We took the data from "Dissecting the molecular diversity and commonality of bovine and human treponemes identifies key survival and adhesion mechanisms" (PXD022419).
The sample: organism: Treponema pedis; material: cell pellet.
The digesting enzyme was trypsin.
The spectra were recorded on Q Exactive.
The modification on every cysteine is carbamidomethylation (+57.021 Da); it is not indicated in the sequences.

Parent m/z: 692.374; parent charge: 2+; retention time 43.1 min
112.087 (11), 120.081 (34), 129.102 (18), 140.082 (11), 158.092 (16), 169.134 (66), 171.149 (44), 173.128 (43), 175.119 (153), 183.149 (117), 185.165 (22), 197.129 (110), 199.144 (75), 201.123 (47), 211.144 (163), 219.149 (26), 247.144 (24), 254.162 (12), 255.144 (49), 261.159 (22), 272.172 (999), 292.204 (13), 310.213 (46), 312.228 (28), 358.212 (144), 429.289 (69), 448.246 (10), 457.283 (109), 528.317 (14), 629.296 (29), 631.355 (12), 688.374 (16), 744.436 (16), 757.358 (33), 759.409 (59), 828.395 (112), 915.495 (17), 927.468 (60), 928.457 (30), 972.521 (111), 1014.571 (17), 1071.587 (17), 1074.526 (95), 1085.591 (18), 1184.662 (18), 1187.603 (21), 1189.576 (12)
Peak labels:
175.119  y1 +R
272.172  y2 +P
629.296  y6
757.358  y7 +Q
828.395  y8 +A
927.468  y9 +V
1074.526  y10 +F
1187.603  y11 +L
197.129  b2 +VP
310.213  b3 +L
457.283  b4 +F
158.092  y1-NH3
254.162  y2-H2O
255.144  y2-NH3
292.204  b3-H2O
169.134  a2
429.289  a4
183.149  internal PL-CO
211.144  internal PL
219.149  internal FV-CO
247.144  internal FV
261.159  internal LF
358.212  internal PLF
528.317  internal PLFVA
112.087  imm. R-NH3
120.081  imm. F
ID: VPLFVAQGANDPR (99%)
Molecular formula: C62H98N18O18; Calculated mass: 1382.7306 Da; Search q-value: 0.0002; Source protein: Peptidase S9 prolyl oligopeptidase active sitedomain-containing protein (TPE_2272, S6A4T1); Location: 567-579; Order taken from the database: V1-P2, G8-D11